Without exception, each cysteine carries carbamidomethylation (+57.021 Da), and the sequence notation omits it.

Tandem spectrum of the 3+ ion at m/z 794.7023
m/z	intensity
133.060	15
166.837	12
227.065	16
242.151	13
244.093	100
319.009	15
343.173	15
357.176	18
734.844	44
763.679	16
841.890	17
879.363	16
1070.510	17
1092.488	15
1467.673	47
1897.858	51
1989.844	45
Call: DQLQSQNTPSSEVRPSHDNDK - 90%
Chemical formula: C95H152N32O40; Precursor mass error: +0.3 ppm; Explained intensity: 56%; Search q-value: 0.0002; Protein match: Golgin subfamily A member 4-like isoform X1 (LOC113492689, A0A7E5VCV9); Species: Trichoplusia ni; Observed mass: 2381.085 Da
What each peak is:
  227.07 b2-NH3
  242.15 internal-QL
  244.09 b2
  357.18 b3
  841.89 y15++
  1467.67 y13
  1897.86 y17

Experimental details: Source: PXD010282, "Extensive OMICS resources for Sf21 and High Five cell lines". The study covers Spodoptera frugiperda and Trichoplusia ni. Recorded for this sample: strain: High Five; material: cells; extract: tryptic peptides, high pH reversed-phase prefractionated; method: MaxQuant Andromeda peak list, HCD FTMS. Digestion enzyme: trypsin. Multiply charged fragments may be listed at their singly charged m/z, since the data were charge-deconvoluted.